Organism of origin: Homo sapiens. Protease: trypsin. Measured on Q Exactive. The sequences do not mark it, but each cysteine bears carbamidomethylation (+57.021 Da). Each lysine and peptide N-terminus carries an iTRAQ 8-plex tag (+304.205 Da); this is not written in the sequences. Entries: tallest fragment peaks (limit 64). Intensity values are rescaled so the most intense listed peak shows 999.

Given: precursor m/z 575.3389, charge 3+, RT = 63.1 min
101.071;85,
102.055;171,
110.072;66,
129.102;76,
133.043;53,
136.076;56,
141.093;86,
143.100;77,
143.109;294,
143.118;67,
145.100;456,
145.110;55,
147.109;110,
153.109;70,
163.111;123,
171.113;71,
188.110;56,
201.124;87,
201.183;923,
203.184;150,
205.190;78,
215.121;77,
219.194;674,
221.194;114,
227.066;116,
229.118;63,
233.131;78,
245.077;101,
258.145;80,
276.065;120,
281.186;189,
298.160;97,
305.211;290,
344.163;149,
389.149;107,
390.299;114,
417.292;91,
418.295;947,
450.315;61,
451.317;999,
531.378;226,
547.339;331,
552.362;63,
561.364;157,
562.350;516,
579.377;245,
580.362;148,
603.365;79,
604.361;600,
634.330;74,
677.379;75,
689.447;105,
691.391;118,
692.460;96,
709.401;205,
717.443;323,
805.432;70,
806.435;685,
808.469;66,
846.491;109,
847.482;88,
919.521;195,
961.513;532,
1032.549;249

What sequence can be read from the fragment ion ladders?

Precursor record: m/z 575.3389 | charge 3+ | neutral mass 1722.995 Da.

Series: y; read from: C-terminus; start: water plus a proton (19.018):
y1 451.317: +432.299 = K(+304.21)
y2 579.377: +128.060 = Q
y3 692.460: +113.083 = L/I
Subtract the last y ion from the whole peptide (MH+): 1031.54 = residues left unassigned

b series from the N-terminal end, starting value H+ (1.007):
b1 418.295: +417.288 = L/I with the terminal +304.21
b2 547.339: +129.044 = E
b3 604.361: +57.022 = G
b4 717.443: +113.082 = L/I
b5 846.491: +129.048 = E
b6 961.513: +115.022 = D
b7 1032.549: +71.036 = A
From the last b ion up to MH+ less water: 673.44 = residues left unassigned

The assignment is LEGLEDALQK, and calculation gives its mass as 1722.998 Da. Telling L from I takes more than these masses.

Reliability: 0.99
Peak assignments:
ion	m/z
Imm-Q	101.071
Imm-E	102.055
tag ion	305.211
a1	390.299
b1	418.295
y1	451.317
b2	547.339
y2-H2O	561.364
y2-NH3	562.350
y2	579.377
b3	604.361
a4	689.447
y3	692.460
b4	717.443
b5	846.491
b6	961.513
b7	1032.549